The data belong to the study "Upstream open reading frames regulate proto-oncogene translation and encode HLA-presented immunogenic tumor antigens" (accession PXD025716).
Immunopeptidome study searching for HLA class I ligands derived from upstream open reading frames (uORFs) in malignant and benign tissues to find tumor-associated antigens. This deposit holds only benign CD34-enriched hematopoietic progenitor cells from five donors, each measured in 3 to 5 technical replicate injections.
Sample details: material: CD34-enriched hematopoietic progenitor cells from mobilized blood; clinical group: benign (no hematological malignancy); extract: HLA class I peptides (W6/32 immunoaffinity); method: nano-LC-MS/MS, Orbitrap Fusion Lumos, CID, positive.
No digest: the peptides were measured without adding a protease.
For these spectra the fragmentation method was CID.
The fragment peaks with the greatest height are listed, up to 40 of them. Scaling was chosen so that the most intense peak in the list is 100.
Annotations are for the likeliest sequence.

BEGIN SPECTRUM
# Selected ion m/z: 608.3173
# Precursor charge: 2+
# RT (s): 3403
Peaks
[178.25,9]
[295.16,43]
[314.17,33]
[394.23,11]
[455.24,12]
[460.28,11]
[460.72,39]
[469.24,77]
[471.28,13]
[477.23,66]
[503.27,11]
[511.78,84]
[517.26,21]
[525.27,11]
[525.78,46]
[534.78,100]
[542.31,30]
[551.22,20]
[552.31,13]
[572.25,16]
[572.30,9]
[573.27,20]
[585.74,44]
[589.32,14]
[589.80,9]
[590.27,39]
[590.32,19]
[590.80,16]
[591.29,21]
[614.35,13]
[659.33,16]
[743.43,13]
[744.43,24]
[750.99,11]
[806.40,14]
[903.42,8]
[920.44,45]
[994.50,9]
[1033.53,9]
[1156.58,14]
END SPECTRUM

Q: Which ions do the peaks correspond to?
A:
y7	903.42
b3 +RRF	460.28
b4 +E	589.32
b4++	295.16
b7++ +SFN	469.24
b8++ +L	525.78
b4-NH3	572.30
b5-NH3	659.33
b6-NH3	806.40
b7-NH3	920.44
b7-NH3++	460.72
b8-NH3	1033.53
b8-NH3++	517.26

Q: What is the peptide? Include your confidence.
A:
#1 RRFESFNLF, very strong

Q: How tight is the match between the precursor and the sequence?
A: Calc. m/z 608.3171, error +0.3 ppm.

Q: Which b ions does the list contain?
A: b3, b4, b7 and b8.

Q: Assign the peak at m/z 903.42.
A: m/z 903.42: y7, the last 7 residues (FESFNLF), charge 1+.

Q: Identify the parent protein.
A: Calmodulin-lysine N-methyltransferase (CAMKMT, Q7Z624), residues 63 to 71.